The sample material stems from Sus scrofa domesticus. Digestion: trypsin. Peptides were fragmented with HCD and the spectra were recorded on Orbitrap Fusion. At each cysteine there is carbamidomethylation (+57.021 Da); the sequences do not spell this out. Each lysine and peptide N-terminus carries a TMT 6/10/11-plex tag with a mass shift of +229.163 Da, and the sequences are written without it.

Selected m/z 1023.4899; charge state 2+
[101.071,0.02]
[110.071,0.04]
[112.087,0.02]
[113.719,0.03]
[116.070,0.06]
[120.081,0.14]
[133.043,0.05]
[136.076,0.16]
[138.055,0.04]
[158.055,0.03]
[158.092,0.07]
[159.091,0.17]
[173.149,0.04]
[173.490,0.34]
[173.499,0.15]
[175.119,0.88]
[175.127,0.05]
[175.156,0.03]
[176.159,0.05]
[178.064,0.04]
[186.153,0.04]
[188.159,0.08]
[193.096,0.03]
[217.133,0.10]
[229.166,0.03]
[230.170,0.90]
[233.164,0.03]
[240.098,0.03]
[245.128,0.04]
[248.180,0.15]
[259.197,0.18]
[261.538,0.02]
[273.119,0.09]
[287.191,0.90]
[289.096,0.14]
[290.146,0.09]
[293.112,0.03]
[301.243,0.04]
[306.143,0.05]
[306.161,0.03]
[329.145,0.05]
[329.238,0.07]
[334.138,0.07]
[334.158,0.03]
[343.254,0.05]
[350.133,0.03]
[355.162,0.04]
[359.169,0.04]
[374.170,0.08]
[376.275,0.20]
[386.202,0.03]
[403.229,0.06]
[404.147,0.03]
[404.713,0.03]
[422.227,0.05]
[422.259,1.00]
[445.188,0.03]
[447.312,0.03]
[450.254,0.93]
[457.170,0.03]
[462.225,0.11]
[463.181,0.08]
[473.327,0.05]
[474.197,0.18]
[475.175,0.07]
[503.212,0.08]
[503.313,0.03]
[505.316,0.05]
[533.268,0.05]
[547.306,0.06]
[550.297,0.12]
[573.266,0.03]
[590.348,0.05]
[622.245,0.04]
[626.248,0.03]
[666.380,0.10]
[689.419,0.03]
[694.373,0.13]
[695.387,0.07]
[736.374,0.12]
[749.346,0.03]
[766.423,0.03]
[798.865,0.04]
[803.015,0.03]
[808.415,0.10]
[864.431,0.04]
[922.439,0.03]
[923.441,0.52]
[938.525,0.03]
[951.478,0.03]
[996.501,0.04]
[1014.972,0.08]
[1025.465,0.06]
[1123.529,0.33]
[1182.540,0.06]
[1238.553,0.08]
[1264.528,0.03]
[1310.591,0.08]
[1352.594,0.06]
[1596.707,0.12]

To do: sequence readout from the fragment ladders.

The precursor ion at m/z 1023.4899 carries charge 2+, so its neutral mass is 2044.965 Da.

y-ion ladder, read starting at the C-terminus, from H2O plus a proton (19.018):
y1 175.119: +156.101 = R
y2 290.146: +115.027 = D
y3 403.229: +113.083 = L/I
y4 550.297: +147.068 = F
y5 736.374: +186.077 = W
y6 864.431: +128.057 = Q
y8 1123.529: +259.098 = possibly C(+57.02) + V, or M + Q (order not shown)
y9 1238.553: +115.024 = D
y10 1352.594: +114.041 = N
y12 1596.707: +244.113 = possibly F + P, or L/I + M (order not shown)
From: last y ion; to: whole peptide (MH+); difference: 449.27 = possibly G + Y, after taking off the terminal +229.16 (order not shown)

b series, reading in from the N-terminus, initial value a proton (1.007):
b1 287.191: +286.184 = G with the terminal +229.16
b2 450.254: +163.063 = Y
b3 547.306: +97.052 = P
b4 694.373: +147.067 = F
b5 808.415: +114.042 = N
b6 923.441: +115.026 = D
b8 1182.540: +259.099 = possibly C(+57.02) + V, or M + Q (order not shown)
b9 1310.591: +128.051 = Q

What the steps support is GYPFND[259.099 Da]QWFLDR; they leave the rest open. Each L may be isoleucine.

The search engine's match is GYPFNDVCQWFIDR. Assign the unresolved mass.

VC[+57.0215] accounts for the 259.099 gap (calc. 259.099).
The whole peptide comes to 2044.967 Da, against 2044.965 measured.

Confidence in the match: near certain, 99%
Peak identities:
mz,ion
101.071,imm(Q)
112.087,imm(R-NH3)
120.081,imm(F)
133.043,imm(C(cam))
136.076,imm(Y)
158.092,y1-NH3
159.091,imm(W)
175.119,y1
217.133,internal PF-CO
230.170,tag ion
245.128,internal PF
259.197,a1
273.119,y2-NH3
287.191,b1
289.096,internal CQ
290.146,y2
329.145,internal NDV
359.169,internal PFN
386.202,y3-NH3
403.229,y3
422.259,a2
450.254,b2
474.197,internal PFND
475.175,internal CQW
533.268,y4-NH3
547.306,b3
550.297,y4
573.266,internal PFNDV
622.245,internal CQWF
666.380,a4
694.373,b4
736.374,y5
798.865,y12^2
808.415,b5
864.431,y6
923.441,b6
1014.972,p-NH3^2
1123.529,y8
1182.540,b8
1238.553,y9
1310.591,b9
1352.594,y10
1596.707,y12